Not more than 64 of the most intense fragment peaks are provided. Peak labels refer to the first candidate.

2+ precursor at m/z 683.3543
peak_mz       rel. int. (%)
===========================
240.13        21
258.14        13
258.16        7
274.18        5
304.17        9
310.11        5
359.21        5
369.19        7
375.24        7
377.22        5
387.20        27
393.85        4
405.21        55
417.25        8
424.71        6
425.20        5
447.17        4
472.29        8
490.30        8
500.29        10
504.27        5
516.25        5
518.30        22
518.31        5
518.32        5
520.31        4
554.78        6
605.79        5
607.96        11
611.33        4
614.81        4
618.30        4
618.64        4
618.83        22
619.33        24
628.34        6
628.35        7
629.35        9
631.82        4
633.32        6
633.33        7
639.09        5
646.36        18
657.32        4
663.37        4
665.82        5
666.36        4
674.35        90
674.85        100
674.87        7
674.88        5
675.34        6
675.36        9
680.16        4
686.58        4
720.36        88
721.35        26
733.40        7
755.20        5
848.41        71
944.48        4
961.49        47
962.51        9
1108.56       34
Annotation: parent-NH3++ at 674.85 | parent-H2O++ at 674.35 | y6 at 720.36 | y7 at 848.41 | b3 at 405.21 | y8 at 961.49 | y9 at 1108.56 | b3-H2O at 387.20 | y10++ isotope at 619.33 | b4 at 518.30 | y10++ at 618.83 | b2-H2O at 240.13 | b5 at 646.36 | b2 at 258.14 | b4-H2O at 500.29 | a4 at 490.30 | y3 at 375.24 | b5-H2O at 628.34 | y9++ at 554.78 | y7++ at 424.71 | y5 at 633.32 | y4 at 504.27 | y2 at 274.18 | a3 at 377.22 | y8-NH3 at 944.48 | internal SEET at 447.17
First choice: EKFLQSEETVR
Confidence: 99%
Modifications: none | Chemical formula: C59H96N16O21 | Monoisotopic mass: 1364.6936 Da | Matched intensity: 75% | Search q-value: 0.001 | Protein's organism: Mus musculus | Measured neutral mass: 1364.694 Da

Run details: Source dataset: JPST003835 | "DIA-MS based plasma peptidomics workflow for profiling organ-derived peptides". Species sampled: Mus musculus. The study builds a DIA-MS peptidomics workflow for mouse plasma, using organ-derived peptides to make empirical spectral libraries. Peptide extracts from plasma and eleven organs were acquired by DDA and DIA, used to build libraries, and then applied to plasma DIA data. Experimental condition: material: muscle; extract: endogenous peptide extract. No enzymatic digestion preceded the measurement of these peptides. Instrument: timsTOF HT.